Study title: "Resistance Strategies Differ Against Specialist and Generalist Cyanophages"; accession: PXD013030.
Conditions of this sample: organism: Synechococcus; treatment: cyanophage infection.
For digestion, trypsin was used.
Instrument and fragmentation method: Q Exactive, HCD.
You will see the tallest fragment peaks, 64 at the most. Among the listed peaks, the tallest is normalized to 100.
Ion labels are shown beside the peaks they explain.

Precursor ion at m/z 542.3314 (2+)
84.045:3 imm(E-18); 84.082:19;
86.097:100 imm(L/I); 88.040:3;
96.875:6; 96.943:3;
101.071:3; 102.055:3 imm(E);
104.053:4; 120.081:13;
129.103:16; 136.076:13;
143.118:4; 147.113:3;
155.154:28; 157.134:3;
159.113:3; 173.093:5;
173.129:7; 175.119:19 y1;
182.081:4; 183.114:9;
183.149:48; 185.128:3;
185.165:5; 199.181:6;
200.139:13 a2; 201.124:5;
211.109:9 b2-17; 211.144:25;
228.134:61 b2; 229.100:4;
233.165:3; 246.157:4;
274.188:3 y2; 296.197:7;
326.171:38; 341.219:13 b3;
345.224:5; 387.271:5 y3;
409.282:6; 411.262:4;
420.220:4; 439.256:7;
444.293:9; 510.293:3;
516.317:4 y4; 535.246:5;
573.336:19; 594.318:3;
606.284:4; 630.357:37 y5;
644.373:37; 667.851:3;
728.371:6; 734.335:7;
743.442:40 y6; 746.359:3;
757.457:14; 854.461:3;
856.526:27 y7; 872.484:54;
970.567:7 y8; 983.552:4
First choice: LNIINEIVR [confident]
PTMs: none; Calculated monoisotopic mass: 1082.6448 Da; Mass error: +3.2 ppm; Matched intensity: 41%; Neutral mass: 1082.648 Da